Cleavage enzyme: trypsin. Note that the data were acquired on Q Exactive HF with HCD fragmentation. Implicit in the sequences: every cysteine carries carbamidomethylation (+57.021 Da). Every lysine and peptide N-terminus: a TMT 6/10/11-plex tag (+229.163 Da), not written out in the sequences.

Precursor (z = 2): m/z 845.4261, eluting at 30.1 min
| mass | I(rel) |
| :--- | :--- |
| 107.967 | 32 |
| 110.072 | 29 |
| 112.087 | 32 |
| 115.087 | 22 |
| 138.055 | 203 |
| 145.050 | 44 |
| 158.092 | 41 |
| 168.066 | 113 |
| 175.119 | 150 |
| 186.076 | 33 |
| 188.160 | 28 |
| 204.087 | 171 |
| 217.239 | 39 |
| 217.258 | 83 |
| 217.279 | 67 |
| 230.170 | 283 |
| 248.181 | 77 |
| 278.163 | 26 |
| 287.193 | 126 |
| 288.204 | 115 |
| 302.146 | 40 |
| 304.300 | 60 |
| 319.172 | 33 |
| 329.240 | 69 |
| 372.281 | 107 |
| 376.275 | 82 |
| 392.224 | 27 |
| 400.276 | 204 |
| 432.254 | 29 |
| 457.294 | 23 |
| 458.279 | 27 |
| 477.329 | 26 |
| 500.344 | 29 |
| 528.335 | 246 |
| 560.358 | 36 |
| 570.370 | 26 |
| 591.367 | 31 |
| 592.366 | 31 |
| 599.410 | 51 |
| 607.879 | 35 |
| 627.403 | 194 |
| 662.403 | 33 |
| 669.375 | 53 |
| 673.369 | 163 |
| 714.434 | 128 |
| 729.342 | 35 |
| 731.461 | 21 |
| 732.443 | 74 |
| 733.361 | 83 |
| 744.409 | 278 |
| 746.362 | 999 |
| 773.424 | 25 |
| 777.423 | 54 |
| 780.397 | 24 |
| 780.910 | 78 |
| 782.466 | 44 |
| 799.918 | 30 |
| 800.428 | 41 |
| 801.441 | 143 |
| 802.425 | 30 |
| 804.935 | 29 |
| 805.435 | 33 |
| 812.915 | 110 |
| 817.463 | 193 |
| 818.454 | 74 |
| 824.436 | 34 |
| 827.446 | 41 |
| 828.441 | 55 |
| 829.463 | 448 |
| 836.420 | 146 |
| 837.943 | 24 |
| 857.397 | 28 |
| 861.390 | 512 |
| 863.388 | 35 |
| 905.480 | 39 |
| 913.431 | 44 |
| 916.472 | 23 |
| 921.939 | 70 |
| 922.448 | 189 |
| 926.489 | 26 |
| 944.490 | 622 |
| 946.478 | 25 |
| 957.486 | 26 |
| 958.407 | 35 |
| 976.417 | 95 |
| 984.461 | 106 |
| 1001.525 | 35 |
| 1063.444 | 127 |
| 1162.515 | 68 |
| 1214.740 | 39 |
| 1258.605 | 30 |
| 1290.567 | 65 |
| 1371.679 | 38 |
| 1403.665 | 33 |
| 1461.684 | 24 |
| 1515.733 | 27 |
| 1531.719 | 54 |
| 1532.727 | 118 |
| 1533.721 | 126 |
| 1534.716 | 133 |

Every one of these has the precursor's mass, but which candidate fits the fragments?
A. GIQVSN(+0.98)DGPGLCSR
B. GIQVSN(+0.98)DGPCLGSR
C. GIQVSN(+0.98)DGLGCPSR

B, GIQVSN(+0.98)DGPCLGSR. Compare the matched b and y ions: 17 for A, 20 for B and 17 for C.

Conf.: confident
Fragment matches: [(175.119, "y_1"), (319.172, "y_3"), (432.254, "y_4"), (746.362, "y_7"), (861.390, "y_8"), (976.417, "y_9"), (1063.444, "y_10"), (1162.515, "y_11"), (1290.567, "y_12"), (1403.665, "y_13"), (287.193, "b_1"), (400.276, "b_2"), (528.335, "b_3"), (627.403, "b_4"), (714.434, "b_5"), (829.463, "b_6"), (944.490, "b_7"), (1258.605, "b_10"), (1371.679, "b_11"), (1515.733, "b_13"), (158.092, "y_1-17"), (302.146, "y_3-17"), (729.342, "y_7-17"), (958.407, "y_9-18"), (372.281, "a_2"), (500.344, "a_3"), (599.410, "a_4"), (836.420, "prec-18^2"), (112.087, "immonium R-17"), (230.170, "tag ion")]